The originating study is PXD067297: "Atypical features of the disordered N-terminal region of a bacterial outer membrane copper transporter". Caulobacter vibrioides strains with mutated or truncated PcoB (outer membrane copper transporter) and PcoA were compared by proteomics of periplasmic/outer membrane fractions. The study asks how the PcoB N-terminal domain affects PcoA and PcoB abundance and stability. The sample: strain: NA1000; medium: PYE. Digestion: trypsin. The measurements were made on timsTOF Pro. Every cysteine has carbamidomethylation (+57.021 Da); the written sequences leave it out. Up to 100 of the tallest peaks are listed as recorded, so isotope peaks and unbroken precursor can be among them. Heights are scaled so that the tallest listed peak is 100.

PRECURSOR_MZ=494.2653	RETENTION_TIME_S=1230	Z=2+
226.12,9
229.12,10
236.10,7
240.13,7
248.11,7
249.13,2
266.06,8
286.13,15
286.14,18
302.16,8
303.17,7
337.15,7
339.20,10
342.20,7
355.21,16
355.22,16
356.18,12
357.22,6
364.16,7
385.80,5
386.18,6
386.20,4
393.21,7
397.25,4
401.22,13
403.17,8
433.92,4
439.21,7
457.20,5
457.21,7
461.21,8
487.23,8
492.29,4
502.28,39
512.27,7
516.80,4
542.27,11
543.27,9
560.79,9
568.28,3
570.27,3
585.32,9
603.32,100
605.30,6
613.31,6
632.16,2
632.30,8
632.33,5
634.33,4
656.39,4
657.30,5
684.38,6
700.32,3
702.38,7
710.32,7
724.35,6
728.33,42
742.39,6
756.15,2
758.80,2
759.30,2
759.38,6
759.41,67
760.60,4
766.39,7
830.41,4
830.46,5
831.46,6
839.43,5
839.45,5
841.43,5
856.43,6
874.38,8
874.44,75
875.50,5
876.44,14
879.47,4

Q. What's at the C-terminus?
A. K = lysine.

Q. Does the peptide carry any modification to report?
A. No, there is none to report.

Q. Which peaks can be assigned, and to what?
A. 355.21 = y3 +HAK, 502.28 = y4 +F, 603.32 = y5 +T, 302.16 = y5^2, 702.38 = y6 +V, 759.41 = y7 +G, 874.44 = y8 +D, 229.12 = b2 +LD, 286.14 = b3 +G, 841.43 = b8, 585.32 = y5-H2O, 684.38 = y6-H2O, 742.39 = y7-NH3, 856.43 = y8-H2O, 386.18 = internal-TFH

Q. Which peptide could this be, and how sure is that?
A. LDGVTFHAK
Certainty: very high

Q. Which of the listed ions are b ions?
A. b2, b3 and b8.